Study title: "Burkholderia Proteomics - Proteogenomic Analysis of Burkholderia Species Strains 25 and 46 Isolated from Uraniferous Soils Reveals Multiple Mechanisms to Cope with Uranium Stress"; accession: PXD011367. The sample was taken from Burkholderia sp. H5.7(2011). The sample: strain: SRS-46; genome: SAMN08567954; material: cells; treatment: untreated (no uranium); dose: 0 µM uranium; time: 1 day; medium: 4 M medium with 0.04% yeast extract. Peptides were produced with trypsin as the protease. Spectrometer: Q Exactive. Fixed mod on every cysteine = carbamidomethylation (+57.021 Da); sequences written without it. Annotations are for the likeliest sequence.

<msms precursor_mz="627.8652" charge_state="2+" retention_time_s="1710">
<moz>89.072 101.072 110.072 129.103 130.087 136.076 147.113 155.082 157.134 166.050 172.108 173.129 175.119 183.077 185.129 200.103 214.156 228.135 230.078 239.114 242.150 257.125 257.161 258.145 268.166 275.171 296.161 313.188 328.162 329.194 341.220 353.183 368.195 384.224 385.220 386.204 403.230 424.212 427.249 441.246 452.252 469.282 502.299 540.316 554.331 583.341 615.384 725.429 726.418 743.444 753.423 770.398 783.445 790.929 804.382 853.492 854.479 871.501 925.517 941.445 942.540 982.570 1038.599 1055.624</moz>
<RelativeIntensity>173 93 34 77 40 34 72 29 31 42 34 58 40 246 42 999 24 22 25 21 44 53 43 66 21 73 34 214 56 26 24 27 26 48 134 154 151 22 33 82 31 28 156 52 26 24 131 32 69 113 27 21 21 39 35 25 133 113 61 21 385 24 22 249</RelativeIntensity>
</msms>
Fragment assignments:
- 147.113: y1+
- 275.171: y2+
- 403.230: y3+
- 502.299: y4+
- 615.384: y5+
- 743.444: y6+
- 871.501: y7+
- 942.540: y8+
- 1055.624: y9+
- 200.103: b2+
- 313.188: b3+
- 384.224: b4+
- 753.423: b7+
- 129.103: y1-H2O+
- 130.087: y1-NH3+
- 257.161: y2-H2O+
- 258.145: y2-NH3+
- 385.220: y3-H2O+
- 386.204: y3-NH3+
- 726.418: y6-NH3+
- 854.479: y7-NH3+
- 925.517: y8-NH3+
- 1038.599: y9-NH3+
- 183.077: b2-NH3+
- 296.161: b3-NH3+
- 172.108: a2+
- 725.429: a7+
- 157.134: internal-IA-CO
- 185.129: internal-IA
- 214.156: internal-QI-CO
- 228.135: internal-VQ
- 242.150: internal-QI
- 257.125: internal-QQ
- 328.162: internal-AQQ
- 341.220: internal-QLV
- 441.246: internal-QIAQ
- 101.072: immonium Q
What it could be:
1) AQIAQQLVQQK: firm
Mods: none; Molecular formula: C54H95N17O17; Precursor mass error: +5.3 ppm; Cleavages seen: 9 of 10; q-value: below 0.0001; Neutral mass: 1253.716 Da; Residues the ladder does not order: A1-Q2